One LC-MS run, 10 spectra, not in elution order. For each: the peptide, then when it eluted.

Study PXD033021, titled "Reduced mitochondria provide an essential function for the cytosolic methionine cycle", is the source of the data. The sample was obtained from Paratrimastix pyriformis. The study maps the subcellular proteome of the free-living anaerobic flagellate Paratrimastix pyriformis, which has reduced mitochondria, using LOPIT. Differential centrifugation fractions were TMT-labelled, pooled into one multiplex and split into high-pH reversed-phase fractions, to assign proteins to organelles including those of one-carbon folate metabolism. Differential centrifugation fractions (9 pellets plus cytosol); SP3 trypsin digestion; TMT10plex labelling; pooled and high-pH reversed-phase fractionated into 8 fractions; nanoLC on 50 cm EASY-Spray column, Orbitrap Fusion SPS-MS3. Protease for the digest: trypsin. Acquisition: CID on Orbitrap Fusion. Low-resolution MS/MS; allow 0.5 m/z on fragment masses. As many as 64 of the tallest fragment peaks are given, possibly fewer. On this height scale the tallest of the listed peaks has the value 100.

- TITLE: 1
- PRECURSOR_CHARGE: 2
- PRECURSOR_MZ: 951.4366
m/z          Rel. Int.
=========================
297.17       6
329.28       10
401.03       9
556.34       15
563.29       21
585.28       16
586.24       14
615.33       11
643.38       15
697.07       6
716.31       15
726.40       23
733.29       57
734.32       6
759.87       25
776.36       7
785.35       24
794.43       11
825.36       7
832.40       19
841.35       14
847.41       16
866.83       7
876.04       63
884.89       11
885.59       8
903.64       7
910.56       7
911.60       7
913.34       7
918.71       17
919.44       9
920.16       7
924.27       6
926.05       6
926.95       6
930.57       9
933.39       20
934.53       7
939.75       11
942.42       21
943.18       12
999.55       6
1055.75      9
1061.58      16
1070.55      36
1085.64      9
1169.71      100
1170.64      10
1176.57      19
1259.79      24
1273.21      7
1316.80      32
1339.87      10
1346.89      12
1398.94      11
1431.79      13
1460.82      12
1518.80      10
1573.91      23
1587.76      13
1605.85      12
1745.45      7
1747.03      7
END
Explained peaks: b9 1169.71, y6 733.29, b8 1070.55, b10 1316.80, b4 726.40, b3 563.29, y11 1176.57, y7 832.40, y10 1061.58, b5 841.35, b11 1431.79, b13-H2O 1587.76, b13 1605.85, b9 M+1 1170.64, b12 1518.80, y8-H2O 885.59, y8 903.64, y2 297.17, b6-H2O 924.27, y6 M+1 734.32, b7 999.55
Candidates:
1. (tmt)-GYLYDTGAVFDSSYD	confident
Retention time: 143.6 min

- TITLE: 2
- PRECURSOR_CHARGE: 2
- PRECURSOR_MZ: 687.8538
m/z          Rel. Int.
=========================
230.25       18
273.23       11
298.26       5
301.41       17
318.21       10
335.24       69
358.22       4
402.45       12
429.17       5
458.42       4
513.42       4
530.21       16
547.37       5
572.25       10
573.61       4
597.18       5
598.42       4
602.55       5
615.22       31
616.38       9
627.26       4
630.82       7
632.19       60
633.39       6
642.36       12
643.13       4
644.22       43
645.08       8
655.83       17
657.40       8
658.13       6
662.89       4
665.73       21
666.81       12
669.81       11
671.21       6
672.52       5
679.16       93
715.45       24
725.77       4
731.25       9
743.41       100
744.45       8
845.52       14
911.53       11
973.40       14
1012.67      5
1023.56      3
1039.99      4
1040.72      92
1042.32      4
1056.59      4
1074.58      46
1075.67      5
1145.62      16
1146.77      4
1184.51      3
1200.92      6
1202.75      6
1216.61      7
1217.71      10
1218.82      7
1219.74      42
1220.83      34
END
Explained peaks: b5 743.41, precursor-H2O 2+ 679.16, b8 1040.72, y2 335.24, y5 632.19, y9 1074.58, b4 644.22, a5 715.45, b1 301.41, b3 530.21, y8 973.40, y7 845.52, b2 402.45, a1 273.23, b7 911.53, y2-NH3 318.21, y6 731.25, b4 M+1 645.08, b5 M+1 744.45, y9 M+1 1075.67, a8 1012.67, b4-NH3 627.26, b3-NH3 513.42, y9-H2O 1056.59, b8-NH3 1023.56
Candidates:
1. (tmt)-ATQNVPAEC(cam)R	confident
Retention time: 42.0 min

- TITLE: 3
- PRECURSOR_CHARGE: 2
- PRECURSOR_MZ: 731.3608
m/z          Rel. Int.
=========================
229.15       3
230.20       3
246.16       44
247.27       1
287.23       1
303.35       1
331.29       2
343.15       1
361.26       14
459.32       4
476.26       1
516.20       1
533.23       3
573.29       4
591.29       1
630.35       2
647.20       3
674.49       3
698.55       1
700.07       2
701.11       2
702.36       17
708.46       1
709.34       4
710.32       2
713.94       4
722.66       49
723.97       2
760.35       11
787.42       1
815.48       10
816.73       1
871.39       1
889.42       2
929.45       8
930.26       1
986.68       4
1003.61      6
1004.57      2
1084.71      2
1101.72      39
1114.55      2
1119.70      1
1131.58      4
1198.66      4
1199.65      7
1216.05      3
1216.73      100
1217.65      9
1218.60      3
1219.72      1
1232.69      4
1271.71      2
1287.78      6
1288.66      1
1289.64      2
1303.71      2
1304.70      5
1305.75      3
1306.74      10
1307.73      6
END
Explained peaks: b9 1216.73, precursor-H2O 2+ 722.66, y2 246.16, b8 1101.72, b4 702.36, y3 361.26, y7 760.35, b5 815.48, b9 M+1 1217.65, b6 929.45, b9-NH3 1199.65, y9 1003.61, b10 1287.78, b3 573.29, y10 1131.58, b7 986.68, b9-H2O 1198.66, y2-NH3 229.15, a4 674.49, y6 647.20, y5 533.23, b8-NH3 1084.71, y8 889.42, b1 331.29, y10-NH3 1114.55, y9 M+1 1004.57, b6 M+1 930.26, b10 M+1 1288.66
Candidates:
1. (tmt)-TQNELNGDDAR	confident
Retention time: 42.8 min

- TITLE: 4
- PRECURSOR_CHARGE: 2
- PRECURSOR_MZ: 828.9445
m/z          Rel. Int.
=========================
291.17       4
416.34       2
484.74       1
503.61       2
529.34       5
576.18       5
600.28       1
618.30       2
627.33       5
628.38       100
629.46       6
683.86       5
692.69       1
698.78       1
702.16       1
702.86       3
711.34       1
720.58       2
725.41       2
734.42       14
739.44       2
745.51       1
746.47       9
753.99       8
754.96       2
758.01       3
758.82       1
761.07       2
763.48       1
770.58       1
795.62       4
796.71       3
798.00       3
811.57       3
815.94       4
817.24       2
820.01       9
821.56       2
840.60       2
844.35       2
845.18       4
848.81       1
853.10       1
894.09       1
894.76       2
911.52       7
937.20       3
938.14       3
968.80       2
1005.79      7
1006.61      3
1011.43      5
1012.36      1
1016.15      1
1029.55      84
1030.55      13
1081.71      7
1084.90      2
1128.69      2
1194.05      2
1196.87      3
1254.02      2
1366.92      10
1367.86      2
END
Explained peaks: b4 628.38, y10 1029.55, y10 M+1 1030.55, b11 1366.92, precursor-H2O 2+ 820.01, y8 746.47, b6 911.52, b8 1081.71, b4 M+1 629.46, b3 529.34, y6 576.18, y3 291.17, y11 1128.69, b5 725.41, b11 M+1 1367.86
Candidates:
1. (tmt)-GELVPWGLDGLTGN	confident
Retention time: 166.1 min

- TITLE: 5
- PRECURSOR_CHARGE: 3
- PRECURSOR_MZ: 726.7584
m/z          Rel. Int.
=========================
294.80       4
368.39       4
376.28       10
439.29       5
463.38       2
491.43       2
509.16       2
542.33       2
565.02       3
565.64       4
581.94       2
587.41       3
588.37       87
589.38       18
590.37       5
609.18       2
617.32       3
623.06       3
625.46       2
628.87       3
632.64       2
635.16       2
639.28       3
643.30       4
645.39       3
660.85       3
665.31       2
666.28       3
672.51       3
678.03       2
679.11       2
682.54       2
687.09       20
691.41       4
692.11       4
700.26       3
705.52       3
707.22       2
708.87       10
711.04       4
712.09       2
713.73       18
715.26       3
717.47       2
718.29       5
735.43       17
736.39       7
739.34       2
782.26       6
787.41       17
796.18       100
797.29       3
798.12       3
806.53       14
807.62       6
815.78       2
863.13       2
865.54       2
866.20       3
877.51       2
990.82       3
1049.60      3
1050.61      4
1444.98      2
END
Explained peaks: b12 2+ 796.18, y3 588.37, y10 2+ or b10 2+ 687.09, b11-H2O 2+ 713.73, y3 M+1 589.38, y4 735.43, b12-H2O 2+ or b12-NH3 2+ 787.41, b5 or y5 806.53, y1 376.28, y4 M+1 736.39, y7 1049.60, b9 2+ 623.06, y2 491.43, y4-H2O 717.47, y8 2+ 581.94, y11 2+ 865.54
Candidates:
1. YTALK(tmt)PLLDQAFPDK(tmt)	confident
Retention time: 115.6 min

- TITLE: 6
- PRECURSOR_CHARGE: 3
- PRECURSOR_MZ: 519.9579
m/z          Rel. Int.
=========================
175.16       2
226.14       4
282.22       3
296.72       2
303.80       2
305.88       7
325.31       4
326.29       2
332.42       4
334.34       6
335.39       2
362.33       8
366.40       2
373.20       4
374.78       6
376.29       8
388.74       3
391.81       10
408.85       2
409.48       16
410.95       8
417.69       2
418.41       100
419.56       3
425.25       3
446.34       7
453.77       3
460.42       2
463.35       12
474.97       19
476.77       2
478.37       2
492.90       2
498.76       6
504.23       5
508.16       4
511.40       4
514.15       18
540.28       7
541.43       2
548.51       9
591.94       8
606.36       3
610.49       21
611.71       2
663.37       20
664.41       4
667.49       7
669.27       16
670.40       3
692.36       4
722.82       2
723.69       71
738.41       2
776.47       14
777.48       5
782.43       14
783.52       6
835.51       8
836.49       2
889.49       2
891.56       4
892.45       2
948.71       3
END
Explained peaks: b4 663.37, precursor-H2O 3+ 514.15, y5 669.27, y6 782.43, b5 776.47, y6 2+ 391.81, y4 540.28, y6 M+1 783.52, b5 M+1 777.48, b4 M+1 664.41, b10 2+ 692.36, y5 M+1 670.40, y3 425.25, b3 606.36, b5 2+ 388.74, y8 2+ 476.77, y4 M+1 541.43, b6 889.49, y1 175.16
Candidates:
1. (tmt)-TFQGIIEDIHR	confident
Retention time: 97.6 min

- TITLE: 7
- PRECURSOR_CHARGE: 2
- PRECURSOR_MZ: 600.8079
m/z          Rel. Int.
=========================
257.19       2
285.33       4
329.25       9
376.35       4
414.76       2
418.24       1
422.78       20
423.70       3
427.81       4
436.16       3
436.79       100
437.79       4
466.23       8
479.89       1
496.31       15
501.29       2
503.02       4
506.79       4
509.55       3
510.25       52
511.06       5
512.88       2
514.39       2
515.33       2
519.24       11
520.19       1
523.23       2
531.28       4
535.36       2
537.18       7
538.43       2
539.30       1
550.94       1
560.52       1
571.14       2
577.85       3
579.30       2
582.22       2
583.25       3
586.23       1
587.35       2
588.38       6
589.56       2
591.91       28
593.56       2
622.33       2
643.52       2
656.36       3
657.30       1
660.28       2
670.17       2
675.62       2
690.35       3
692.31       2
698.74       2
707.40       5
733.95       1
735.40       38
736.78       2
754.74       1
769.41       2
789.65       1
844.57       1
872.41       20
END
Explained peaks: b6 2+ 436.79, b7 2+ 510.25, b5 735.40, precursor-H2O 2+ 591.91, b6 872.41, y2 329.25, y3 466.23, b4 588.38, a5 707.40, b3 531.28, b4 M+1 589.56
Candidates:
1. (tmt)-GMLGFHFY	confident
Retention time: 124.5 min

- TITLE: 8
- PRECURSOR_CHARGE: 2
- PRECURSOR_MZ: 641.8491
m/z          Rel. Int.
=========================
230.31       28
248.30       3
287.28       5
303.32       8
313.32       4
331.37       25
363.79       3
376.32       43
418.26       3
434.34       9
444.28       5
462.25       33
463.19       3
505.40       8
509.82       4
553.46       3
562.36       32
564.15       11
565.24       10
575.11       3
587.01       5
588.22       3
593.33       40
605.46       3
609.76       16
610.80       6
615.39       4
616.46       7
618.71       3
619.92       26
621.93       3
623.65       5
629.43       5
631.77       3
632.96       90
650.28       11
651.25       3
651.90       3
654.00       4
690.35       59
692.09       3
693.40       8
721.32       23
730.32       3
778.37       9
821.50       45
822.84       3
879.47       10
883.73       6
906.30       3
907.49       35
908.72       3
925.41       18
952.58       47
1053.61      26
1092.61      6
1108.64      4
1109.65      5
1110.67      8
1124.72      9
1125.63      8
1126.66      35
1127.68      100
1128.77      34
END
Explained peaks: precursor-H2O 2+ 632.96, y5 690.35, y7 952.58, y6 821.50, y1 376.32, b3 593.33, b7 907.49, b2 462.25, y3 562.36, b1 331.37, b5 721.32, b4 650.28, a7 879.47, a2 434.34, b6 778.37, y2 505.40, a5 693.40, a1 303.32, y4-NH3 616.46, b2-H2O 444.28, y4-H2O 615.39, b2 M+1 463.19, b4 M+1 651.25
Candidates:
1. (tmt)-TMMGAGEK(tmt)	confident
Retention time: 63.3 min

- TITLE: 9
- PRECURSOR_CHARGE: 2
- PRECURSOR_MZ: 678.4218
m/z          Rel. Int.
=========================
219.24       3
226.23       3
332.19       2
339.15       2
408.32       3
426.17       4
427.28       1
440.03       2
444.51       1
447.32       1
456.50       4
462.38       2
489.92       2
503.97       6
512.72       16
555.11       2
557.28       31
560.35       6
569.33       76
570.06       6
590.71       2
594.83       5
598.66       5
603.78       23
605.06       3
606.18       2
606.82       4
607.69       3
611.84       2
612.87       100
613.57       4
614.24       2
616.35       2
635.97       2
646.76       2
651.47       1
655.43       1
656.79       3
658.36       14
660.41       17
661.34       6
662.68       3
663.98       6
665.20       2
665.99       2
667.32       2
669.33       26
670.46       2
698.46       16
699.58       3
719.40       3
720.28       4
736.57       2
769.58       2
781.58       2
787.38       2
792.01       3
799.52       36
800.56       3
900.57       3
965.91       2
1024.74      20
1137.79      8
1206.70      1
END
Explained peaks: b3 569.33, b5 799.52, y5 557.28, precursor-H2O 2+ 669.33, b7 1024.74, b4 698.46, y6 658.36, b8 1137.79, b2 456.50, b5 M+1 800.56, y2 219.24, y8 900.57, b4 M+1 699.58, y7 787.38, y3 332.19
Candidates:
1. (tmt)-LLLETPQLSL	confident
Retention time: 167.7 min

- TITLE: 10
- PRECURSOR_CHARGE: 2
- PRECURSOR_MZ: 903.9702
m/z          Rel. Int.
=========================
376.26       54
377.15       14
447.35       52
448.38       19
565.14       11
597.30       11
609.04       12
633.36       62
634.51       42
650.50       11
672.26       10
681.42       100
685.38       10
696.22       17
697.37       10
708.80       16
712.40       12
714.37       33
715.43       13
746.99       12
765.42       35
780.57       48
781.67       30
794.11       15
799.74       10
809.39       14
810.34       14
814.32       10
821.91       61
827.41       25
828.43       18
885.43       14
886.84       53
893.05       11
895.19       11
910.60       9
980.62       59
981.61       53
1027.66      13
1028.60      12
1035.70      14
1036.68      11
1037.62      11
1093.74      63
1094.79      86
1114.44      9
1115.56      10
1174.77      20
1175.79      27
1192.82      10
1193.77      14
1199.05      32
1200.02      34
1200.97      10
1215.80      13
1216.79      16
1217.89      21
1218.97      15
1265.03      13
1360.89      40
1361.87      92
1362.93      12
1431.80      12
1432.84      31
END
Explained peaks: y7 1093.74, y3 633.36, y6 980.62, y1 376.26, y2 or b4 447.35, y4 780.57, y10 1360.89, b7 714.37, y4 M+1 781.67, y8-NH3 1175.79, b8 827.41, b11 or y8-H2O 1174.77, b8-H2O 809.39, y1 M+1 377.15, b7 M+1 715.43, b10 1027.66, b13 1431.80, b6-H2O 597.30, precursor-H2O 2+ 895.19, y8 1192.82
Candidates:
1. EADMPAVLAEFWAK(tmt)	confident
Retention time: 157.9 min